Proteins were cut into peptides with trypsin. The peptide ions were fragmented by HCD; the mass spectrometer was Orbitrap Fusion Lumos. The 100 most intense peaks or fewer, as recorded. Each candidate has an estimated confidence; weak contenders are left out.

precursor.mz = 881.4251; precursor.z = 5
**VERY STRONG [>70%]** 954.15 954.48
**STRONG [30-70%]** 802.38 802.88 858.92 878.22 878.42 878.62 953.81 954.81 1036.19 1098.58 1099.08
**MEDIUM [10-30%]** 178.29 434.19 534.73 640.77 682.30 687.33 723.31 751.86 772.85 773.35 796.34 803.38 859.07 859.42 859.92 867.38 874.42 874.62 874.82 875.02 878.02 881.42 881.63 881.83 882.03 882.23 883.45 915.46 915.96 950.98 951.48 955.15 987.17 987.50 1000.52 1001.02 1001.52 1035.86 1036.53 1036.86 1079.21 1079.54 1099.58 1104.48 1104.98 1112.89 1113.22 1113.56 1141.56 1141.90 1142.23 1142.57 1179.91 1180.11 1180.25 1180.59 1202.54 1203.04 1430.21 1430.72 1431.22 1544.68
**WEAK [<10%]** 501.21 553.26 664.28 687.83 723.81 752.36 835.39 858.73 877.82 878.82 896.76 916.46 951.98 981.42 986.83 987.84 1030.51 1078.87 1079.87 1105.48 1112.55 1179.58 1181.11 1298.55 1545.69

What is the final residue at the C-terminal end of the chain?
Arginine, R.

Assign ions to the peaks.
y24^3 isotope at 954.15, y24^3 2nd isotope at 954.48, y24^3 at 953.81, y14^2 at 858.92, y19^2 at 1098.58, y19^2 isotope at 1099.08, y24^3 3rd isotope at 954.81, precursor-NH3^5 2nd isotope at 878.42, precursor-NH3^5 isotope at 878.22, y13^2 at 802.38, y26^3 isotope at 1036.19, y13^2 isotope at 802.88, precursor-NH3^5 3rd isotope at 878.62, y14^2 isotope at 859.42, y16^2 at 950.98, y16^2 isotope at 951.48, y17^2 isotope at 1001.02, y26^3 2nd isotope at 1036.53, y27^3 isotope at 1079.21, y30^3 isotope at 1179.91, y17^2 at 1000.52, precursor-NH3^5 at 878.02, y28^3 2nd isotope at 1113.22, y19^2 2nd isotope at 1099.58, y15^2 at 915.46, y29^3 isotope at 1141.90, y28^3 isotope at 1112.89, y27^3 2nd isotope at 1079.54, y29^3 2nd isotope at 1142.23, y25^3 isotope at 987.17, y15^2 isotope at 915.96, y25^3 2nd isotope at 987.50, y26^3 at 1035.86, b19^2 isotope at 1104.98, y30^3 2nd isotope at 1180.25, y11^2 at 687.33, b23^3 isotope at 859.07, y13^2 2nd isotope at 803.38, y24^2 2nd isotope at 1431.22, b14^2 at 772.85, y24^2 isotope at 1430.72, y30^3 3rd isotope at 1180.59, y26^3 3rd isotope at 1036.86, y12^2 at 751.86, b10^2 at 534.73, y14^2 2nd isotope at 859.92, b21^2 isotope at 1203.04, b14 at 1544.68, b8 at 867.38, b12-H2O^2 at 640.77, y29^3 3rd isotope at 1142.57, b6 at 682.30, b19^2 at 1104.48, b8^2 at 434.19, y24^2 at 1430.21, y28^3 3rd isotope at 1113.56, b7 at 796.34, y20^2 at 1180.11, y29^3 at 1141.56, b13^2 at 723.31, b14^2 isotope at 773.35, y17^2 2nd isotope at 1001.52, b21^2 at 1202.54, precursor-H2O^5 at 877.82, y27^3 at 1078.87, b12 at 1298.55, y11^2 isotope at 687.83, y12^2 isotope at 752.36, y27^3 3rd isotope at 1079.87, int PDC(+57.02)KY at 664.28, y16^2 2nd isotope at 951.98, y28^3 at 1112.55, b19^2 2nd isotope at 1105.48, y30^3 at 1179.58, int PDC(+57.02)K at 501.21, y25^3 at 986.83, y25^3 3rd isotope at 987.84, b23^3 at 858.73, y15^2 2nd isotope at 916.46, b13^2 isotope at 723.81, b9 at 981.42, b5 at 553.26, b14 isotope at 1545.69

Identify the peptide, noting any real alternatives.
HVANMENANSTEFVPDC(+57.02)KYPVVALITEWRDENGNVEVR
How sure: almost certain